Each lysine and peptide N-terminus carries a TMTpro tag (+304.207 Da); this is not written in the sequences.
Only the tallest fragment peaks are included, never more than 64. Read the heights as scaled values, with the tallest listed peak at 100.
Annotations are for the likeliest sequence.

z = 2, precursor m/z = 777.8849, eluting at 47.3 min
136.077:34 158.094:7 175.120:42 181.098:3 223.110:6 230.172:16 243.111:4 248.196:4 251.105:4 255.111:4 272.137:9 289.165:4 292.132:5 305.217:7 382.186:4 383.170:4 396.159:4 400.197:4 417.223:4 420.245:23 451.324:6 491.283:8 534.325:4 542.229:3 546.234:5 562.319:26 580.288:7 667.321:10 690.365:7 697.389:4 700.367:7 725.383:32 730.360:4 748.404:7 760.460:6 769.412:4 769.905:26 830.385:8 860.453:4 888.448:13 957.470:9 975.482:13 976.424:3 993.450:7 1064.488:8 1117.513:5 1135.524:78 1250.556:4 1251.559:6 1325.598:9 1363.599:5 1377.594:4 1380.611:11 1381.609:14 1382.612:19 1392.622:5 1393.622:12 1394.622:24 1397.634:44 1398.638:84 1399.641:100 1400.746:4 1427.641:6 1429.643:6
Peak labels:
| m/z | ion |
|---|---|
| 136.08 | imm. Y |
| 158.09 | y1-NH3 |
| 175.12 | y1 |
| 223.11 | YS-CO internal |
| 243.11 | QN internal |
| 251.11 | YS internal |
| 272.14 | y2-NH3 |
| 289.17 | y2 |
| 292.13 | YQ internal |
| 305.22 | intact tag |
| 400.20 | y3-NH3 |
| 417.22 | y3 |
| 420.25 | b1 |
| 491.28 | b2 |
| 534.33 | a3 |
| 542.23 | YSYQ internal |
| 562.32 | b3 |
| 580.29 | y4 |
| 667.32 | y5 |
| 697.39 | a4 |
| 725.38 | b4 |
| 830.39 | y6 |
| 860.45 | a5 |
| 888.45 | b5 |
| 957.47 | b6-H2O |
| 975.48 | b6 |
| 976.42 | y7-NH3 |
| 993.45 | y7 |
| 1064.49 | y8 |
| 1117.51 | y9-H2O |
| 1135.52 | y9 |
Hits:
- DAAYYSYQNR [99%]
Chemical formula: C63[13C]7H100N16[15N]2O22
Calculated monoisotopic mass: 1553.7435 Da
Mass error: +7.5 ppm
Backbone bonds with an ion: 9 of 9
Measured neutral mass: 1553.755 Da
Residues the ladder does not order: none

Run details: The sample originates from Mus musculus. Sample conditions: run type: fraction series; material: cerebellum; fraction: 54. Cleaved with trypsin. Spectra were recorded on Orbitrap Exploris 480 using HCD fragmentation.